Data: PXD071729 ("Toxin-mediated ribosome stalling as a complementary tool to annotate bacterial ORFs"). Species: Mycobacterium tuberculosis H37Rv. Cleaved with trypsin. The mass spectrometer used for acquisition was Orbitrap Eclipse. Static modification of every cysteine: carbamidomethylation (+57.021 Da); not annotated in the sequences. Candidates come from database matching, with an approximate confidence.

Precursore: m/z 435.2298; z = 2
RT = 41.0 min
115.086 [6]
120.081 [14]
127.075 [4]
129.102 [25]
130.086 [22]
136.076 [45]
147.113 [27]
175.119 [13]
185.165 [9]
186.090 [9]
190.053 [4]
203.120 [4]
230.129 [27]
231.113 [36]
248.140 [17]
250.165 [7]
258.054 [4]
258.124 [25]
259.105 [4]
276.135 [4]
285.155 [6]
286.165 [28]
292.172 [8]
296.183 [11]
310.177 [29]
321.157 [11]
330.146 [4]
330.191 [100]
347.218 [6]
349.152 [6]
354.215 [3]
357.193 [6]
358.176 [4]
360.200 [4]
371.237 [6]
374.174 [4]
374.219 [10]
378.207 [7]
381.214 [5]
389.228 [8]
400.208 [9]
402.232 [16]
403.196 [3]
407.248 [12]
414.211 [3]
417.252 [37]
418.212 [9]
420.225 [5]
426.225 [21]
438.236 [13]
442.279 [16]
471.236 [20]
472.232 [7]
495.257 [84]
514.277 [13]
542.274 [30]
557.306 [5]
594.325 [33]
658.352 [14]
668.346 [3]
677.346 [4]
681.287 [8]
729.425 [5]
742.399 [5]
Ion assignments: 495.257 is y5, 136.076 is immonium Y, 594.325 is y6, 542.274 is b6-H2O, 310.177 is y2, 147.113 is y1, 258.124 is b2-H2O, 129.102 is y1-H2O, 130.086 is y1-NH3, 426.225 is precursor-H2O++, 471.236 is b5-H2O, 248.140 is a2, 120.081 is immonium F, 438.236 is y4, 186.090 is int GGA, 285.155 is int VGGA, 349.152 is int GGAY, 357.193 is b3-H2O, 420.225 is y4-H2O, 381.214 is y3, 259.105 is b2-NH3, 276.135 is b2, 358.176 is b3-NH3, 414.211 is b4-H2O
Possible peptides: {"QFVGGAYK": "near certain, 99%"}
Mods: none | Molecular formula: C41H60N10O11 | Calculated monoisotopic mass: 868.4443 Da | Error: +0.9 ppm | Cleavages seen: 6 of 7 | Protein: Uncharacterised methyltransferase Rv1498c (Rv1498c, P9WLW9) | Protein positions: 36-43 | Species: Mycobacterium tuberculosis | Observed mass: 868.445 Da | Residues the ladder does not order: Q1-F2